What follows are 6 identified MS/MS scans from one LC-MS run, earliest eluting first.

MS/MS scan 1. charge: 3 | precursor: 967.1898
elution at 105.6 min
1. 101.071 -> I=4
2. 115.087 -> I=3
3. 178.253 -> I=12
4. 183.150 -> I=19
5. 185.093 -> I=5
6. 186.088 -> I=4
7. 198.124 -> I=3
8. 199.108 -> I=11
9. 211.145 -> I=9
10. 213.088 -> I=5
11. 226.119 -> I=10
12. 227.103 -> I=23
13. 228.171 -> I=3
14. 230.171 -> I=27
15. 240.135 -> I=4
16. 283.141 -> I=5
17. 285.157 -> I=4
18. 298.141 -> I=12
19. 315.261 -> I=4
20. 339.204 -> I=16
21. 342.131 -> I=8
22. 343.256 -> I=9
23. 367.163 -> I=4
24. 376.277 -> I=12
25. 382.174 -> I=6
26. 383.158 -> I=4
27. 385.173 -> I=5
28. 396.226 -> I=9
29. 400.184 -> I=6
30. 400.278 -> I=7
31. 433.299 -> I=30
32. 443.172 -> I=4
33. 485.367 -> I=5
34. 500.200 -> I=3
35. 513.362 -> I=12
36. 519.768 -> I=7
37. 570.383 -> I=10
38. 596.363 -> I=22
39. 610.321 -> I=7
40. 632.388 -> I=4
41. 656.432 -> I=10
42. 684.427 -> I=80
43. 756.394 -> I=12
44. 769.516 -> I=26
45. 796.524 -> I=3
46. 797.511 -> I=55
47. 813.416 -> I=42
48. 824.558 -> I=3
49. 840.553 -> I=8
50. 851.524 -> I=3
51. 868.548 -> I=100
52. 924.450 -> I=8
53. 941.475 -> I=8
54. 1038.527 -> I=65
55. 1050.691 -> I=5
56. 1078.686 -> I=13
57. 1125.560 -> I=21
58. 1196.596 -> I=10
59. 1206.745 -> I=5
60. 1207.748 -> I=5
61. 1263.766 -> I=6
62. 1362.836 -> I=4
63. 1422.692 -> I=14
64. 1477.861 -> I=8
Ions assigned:
376.277	y(1)
433.299	y(2)
596.363	y(3)
756.394	y(4)
813.416	y(5)
941.475	y(6)
1038.527	y(7)
519.768	y(7)^2+
1125.560	y(8)
1196.596	y(9)
1422.692	y(11)
343.256	b(1)
400.278	b(2)
513.362	b(3)
570.383	b(4)
684.427	b(5)
797.511	b(6)
868.548	b(7)
1078.686	b(9)
1206.745	b(10)
1263.766	b(11)
1362.836	b(12)
1477.861	b(13)
924.450	y(6)-NH3
851.524	b(7)-NH3
315.261	a(1)
485.367	a(3)
656.432	a(5)
769.516	a(6)
840.553	a(7)
1050.691	a(9)
183.150	internal PI-CO
185.093	internal SP
186.088	internal QG
198.124	internal PQ-CO
199.108	internal PE-CO
211.145	internal PI
213.088	internal DP
226.119	internal PQ
227.103	internal PE
283.141	internal PQG
285.157	internal LGN
298.141	internal PEA
339.204	internal PIQ
342.131	internal DPE
385.173	internal PEAS
396.226	internal NIAP
400.184	internal QGVD
443.172	internal PQGC[Carbamidomethyl]
610.321	internal PIQGVD
101.071	imm Q
230.171	cleaved tag
1207.748	b(10) 13C
Best match: [TMT6plex]-LGLGNIAPIQGVDPEASPQGC[Carbamidomethyl]YGK[TMT6plex]
Conf.: secure, 99%

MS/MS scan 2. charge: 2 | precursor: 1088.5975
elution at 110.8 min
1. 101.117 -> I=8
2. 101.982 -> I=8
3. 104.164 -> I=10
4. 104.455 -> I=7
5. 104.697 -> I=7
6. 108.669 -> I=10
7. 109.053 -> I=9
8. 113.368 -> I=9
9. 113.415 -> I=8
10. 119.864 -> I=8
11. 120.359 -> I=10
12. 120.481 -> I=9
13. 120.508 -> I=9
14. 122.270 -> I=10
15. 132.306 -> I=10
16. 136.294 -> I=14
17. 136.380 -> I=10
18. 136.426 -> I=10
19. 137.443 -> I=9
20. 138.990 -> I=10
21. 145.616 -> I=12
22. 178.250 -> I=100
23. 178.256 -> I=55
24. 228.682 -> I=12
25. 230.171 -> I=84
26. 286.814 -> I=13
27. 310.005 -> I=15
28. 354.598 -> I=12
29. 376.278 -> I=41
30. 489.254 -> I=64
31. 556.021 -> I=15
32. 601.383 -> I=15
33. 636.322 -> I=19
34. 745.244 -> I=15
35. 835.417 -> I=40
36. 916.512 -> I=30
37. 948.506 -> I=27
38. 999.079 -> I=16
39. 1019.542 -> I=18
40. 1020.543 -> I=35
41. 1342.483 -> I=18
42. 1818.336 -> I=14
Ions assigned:
376.278	y(1)
916.512	y(6)
489.254	b(3)
636.322	b(4)
835.417	b(6)
948.506	b(7)
1019.542	b(8)
230.171	cleaved tag
Best match: [TMT6plex]-SGDFAQLALQGPWAEK[TMT6plex]
Conf.: probable, 90%

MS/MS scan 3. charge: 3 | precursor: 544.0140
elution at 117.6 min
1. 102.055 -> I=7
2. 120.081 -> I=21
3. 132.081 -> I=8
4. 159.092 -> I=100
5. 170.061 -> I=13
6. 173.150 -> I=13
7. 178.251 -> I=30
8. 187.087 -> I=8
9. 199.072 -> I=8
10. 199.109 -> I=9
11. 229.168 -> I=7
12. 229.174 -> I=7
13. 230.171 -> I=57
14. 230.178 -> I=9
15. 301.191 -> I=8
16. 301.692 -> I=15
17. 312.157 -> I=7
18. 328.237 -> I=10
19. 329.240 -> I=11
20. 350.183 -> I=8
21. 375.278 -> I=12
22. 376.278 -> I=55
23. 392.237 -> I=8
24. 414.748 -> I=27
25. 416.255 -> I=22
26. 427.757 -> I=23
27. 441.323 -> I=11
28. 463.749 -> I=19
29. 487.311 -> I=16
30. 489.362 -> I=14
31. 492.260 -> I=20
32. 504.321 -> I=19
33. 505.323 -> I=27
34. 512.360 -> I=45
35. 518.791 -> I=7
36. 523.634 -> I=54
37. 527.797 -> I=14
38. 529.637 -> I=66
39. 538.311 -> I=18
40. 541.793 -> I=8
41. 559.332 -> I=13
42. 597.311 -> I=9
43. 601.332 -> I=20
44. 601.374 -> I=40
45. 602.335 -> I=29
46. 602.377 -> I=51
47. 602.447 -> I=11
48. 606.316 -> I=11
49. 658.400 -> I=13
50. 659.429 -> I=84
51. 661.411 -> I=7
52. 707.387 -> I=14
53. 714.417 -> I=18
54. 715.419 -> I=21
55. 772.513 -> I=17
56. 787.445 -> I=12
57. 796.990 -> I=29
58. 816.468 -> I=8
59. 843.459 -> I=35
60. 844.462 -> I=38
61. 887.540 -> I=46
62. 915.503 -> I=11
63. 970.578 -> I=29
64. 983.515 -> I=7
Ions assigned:
376.278	y(1)
489.362	y(2)
602.447	y(3)
559.332	b(3)
658.400	b(4)
787.445	b(5)
915.503	b(6)
102.055	imm E
230.171	cleaved tag
Best match: [TMT6plex]-LSEVEQILLK[TMT6plex]
Conf.: probable, 90%

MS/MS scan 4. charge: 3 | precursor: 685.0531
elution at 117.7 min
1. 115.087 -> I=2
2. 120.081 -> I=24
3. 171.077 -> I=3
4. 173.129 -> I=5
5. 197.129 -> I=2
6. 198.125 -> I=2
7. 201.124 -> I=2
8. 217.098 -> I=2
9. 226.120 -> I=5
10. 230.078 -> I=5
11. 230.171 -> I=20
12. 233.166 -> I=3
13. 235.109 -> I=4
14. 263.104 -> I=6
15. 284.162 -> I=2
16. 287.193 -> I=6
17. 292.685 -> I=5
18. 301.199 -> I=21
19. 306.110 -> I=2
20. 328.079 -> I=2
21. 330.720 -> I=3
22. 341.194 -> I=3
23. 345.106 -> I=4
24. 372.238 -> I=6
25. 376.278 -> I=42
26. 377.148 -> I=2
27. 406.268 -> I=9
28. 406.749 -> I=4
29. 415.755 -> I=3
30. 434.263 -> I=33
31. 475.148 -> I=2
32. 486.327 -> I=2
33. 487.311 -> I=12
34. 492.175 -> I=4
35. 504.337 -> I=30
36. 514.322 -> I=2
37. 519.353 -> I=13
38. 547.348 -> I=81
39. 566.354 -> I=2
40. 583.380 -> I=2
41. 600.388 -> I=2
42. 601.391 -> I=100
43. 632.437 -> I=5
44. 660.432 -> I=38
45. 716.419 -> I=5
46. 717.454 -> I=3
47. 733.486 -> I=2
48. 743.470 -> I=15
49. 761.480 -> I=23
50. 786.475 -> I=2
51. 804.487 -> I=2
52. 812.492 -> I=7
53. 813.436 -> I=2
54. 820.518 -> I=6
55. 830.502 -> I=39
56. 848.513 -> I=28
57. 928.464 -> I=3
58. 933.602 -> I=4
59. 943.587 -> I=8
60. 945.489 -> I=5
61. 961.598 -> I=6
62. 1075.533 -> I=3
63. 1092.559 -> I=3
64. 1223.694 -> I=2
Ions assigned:
376.278	y(1)
504.337	y(2)
601.391	y(3)
301.199	y(3)^2+
716.419	y(4)
945.489	y(6)
1092.559	y(7)
287.193	b(1)
434.263	b(2)
547.348	b(3)
660.432	b(4)
761.480	b(5)
848.513	b(6)
961.598	b(7)
1223.694	b(9)
486.327	y(2)-H2O
487.311	y(2)-NH3
583.380	y(3)-H2O
292.685	y(3)-NH3^2+
813.436	y(5)-NH3
928.464	y(6)-NH3
1075.533	y(7)-NH3
743.470	b(5)-H2O
830.502	b(6)-H2O
943.587	b(7)-H2O
406.268	a(2)
519.353	a(3)
632.437	a(4)
733.486	a(5)
820.518	a(6)
933.602	a(7)
173.129	internal SI-CO
198.125	internal PQ-CO
201.124	internal SI
226.120	internal PQ
230.078	internal DN
235.109	internal FD-CO
263.104	internal FD
345.106	internal DND
377.148	internal FDN
492.175	internal FDND
120.081	imm F
230.171	cleaved tag
Best match: [TMT6plex]-GFIITSIFDNDPQK[TMT6plex]
Conf.: secure, 99%

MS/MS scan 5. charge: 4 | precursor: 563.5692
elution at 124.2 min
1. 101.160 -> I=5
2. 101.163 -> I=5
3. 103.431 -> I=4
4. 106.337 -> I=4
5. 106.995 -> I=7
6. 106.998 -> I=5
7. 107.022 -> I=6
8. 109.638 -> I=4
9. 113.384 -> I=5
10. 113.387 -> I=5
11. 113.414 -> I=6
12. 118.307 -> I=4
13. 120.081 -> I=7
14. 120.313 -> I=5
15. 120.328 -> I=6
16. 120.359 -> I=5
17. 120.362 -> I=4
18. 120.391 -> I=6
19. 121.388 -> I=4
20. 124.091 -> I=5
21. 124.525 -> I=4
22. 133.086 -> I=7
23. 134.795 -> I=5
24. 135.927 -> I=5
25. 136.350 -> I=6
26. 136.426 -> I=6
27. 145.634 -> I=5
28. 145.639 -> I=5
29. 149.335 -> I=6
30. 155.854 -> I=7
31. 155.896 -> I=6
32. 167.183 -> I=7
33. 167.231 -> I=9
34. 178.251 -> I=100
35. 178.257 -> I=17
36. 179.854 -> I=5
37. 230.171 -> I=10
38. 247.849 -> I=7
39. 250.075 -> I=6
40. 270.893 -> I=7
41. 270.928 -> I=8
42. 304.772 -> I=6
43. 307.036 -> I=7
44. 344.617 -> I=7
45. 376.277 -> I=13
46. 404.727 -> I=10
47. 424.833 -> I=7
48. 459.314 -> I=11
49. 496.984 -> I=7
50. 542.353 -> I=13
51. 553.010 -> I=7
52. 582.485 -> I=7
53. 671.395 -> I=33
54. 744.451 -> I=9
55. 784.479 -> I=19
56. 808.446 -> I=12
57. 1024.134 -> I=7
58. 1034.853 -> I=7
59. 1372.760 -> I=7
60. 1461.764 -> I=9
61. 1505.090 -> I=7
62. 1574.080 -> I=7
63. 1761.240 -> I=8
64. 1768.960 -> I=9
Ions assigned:
376.277	y(1)
808.446	y(5)
404.727	y(5)^2+
542.353	b(4)
671.395	b(5)
784.479	b(6)
459.314	y(2)-CH4SO
744.451	y(5)-CH4SO
120.081	imm F
230.171	cleaved tag
Best match: [TMT6plex]-AGLAELLAQFAEPSTM[Oxidation]K[TMT6plex]
Conf.: probable, 90%

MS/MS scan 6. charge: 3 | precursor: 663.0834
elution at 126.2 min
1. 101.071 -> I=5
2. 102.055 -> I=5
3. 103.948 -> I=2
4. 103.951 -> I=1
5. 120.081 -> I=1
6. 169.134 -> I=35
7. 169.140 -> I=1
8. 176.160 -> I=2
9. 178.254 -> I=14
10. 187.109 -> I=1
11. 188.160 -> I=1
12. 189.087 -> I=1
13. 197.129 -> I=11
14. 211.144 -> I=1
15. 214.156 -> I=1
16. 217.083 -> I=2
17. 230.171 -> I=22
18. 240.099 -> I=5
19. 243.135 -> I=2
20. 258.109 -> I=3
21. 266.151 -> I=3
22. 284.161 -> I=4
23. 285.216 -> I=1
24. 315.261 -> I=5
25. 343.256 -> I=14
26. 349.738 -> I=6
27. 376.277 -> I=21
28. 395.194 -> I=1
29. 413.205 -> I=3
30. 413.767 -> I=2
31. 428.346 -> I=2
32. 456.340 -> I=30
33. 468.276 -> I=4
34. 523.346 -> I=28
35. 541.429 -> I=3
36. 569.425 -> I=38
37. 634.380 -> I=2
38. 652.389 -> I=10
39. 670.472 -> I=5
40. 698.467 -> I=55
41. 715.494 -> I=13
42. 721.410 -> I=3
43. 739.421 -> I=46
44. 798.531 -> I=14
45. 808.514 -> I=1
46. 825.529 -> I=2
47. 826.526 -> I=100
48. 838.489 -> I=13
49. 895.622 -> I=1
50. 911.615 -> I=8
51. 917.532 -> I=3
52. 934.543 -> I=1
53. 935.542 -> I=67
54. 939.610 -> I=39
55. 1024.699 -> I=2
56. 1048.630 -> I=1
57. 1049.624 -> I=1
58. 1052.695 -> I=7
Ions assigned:
376.277	y(1)
523.346	y(2)
652.389	y(3)
739.421	y(4)
838.489	y(5)
935.542	y(6)
468.276	y(6)^2+
1048.630	y(7)
343.256	b(1)
456.340	b(2)
569.425	b(3)
698.467	b(4)
826.526	b(5)
939.610	b(6)
1052.695	b(7)
634.380	y(3)-H2O
721.410	y(4)-H2O
917.532	y(6)-H2O
808.514	b(5)-H2O
315.261	a(1)
428.346	a(2)
541.429	a(3)
670.472	a(4)
798.531	a(5)
911.615	a(6)
1024.699	a(7)
169.134	internal PV-CO
187.109	internal VS
189.087	internal SE-CO
197.129	internal PV
211.144	internal IP
217.083	internal SE
240.099	internal EQ-H2O
243.135	internal LE
258.109	internal EQ
266.151	internal PVS-H2O
284.161	internal PVS
413.205	internal PVSE
101.071	imm Q
102.055	imm E
120.081	imm F
230.171	cleaved tag
Best match: [TMT6plex]-LLLEQLIPVSEFK[TMT6plex]
Conf.: secure, 99%

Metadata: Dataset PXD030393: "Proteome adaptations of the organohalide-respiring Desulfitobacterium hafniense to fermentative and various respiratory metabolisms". Species sampled: Desulfitobacterium hafniense DCB-2. Experimental condition: strain: DCB-2; material: cells; extract: OFF-Gel peptide fraction; fraction: 02. Enzyme used for proteolysis: trypsin. Acquisition: HCD on Orbitrap Fusion Lumos.